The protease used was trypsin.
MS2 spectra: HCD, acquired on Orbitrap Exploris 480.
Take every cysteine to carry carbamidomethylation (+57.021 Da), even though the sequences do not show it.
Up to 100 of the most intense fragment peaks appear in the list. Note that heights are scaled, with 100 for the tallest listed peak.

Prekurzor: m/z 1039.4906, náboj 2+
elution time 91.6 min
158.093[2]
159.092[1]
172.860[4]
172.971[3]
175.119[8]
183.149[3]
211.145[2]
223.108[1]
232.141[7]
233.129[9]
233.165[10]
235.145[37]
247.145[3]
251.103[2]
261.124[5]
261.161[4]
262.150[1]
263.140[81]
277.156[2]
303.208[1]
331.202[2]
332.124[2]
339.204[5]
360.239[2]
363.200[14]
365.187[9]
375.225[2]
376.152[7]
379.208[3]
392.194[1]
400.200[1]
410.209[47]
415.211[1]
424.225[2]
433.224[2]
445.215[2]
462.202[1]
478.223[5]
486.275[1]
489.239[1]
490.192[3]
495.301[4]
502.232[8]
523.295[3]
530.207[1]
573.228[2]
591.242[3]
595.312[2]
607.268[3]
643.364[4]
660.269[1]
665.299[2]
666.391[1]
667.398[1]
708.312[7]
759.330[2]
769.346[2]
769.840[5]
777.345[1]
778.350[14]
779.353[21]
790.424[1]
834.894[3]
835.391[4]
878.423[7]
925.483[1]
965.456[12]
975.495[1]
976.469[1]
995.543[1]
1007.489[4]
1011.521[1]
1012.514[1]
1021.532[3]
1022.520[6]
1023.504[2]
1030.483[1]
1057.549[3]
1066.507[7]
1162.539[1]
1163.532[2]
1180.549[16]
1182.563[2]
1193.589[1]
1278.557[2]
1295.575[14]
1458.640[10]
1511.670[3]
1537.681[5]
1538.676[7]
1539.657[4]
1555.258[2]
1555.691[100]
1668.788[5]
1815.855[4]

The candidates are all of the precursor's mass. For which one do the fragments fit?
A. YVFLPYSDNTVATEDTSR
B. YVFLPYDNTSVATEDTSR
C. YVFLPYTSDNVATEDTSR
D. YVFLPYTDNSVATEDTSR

The peptide is YVFLPYDNTSVATEDTSR (B). Matched b and y fragment ions: 18 for A, 21 for B, 18 for C and 19 for D.

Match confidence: 99%
Fragment ions: y1 175.119, y2 262.150, y3 363.200, y4 478.223, y5 607.268, y6 708.312, y7 779.353, y8 878.423, y9 965.456, y10 1066.507, y11 1180.549, y12 1295.575, y13 1458.640, y14 1555.691, y14^2 778.350, y15 1668.788, y15^2 834.894, y16 1815.855, b2 263.140, b3 410.209, b4 523.295, y1-NH3 158.093, y11-H2O 1162.539, y11-NH3 1163.532, y12-NH3 1278.557, y14-H2O 1537.681, y14-NH3 1538.676, y14-H2O^2 769.346, y14-NH3^2 769.840, b3-H2O 392.194, a2 235.145, a4 495.301, p-H2O^2 1030.483, int(LP-CO) 183.149, int(LP) 211.145, int(PY-CO) 233.129, int(FL-CO) 233.165, int(VF) 247.145, int(PY) 261.124, int(FL) 261.161, int(PYD) 376.152, int(LPYD) 489.239, int(PYDN) 490.192, int(PYDNT) 591.242, y15^2 M+1 835.391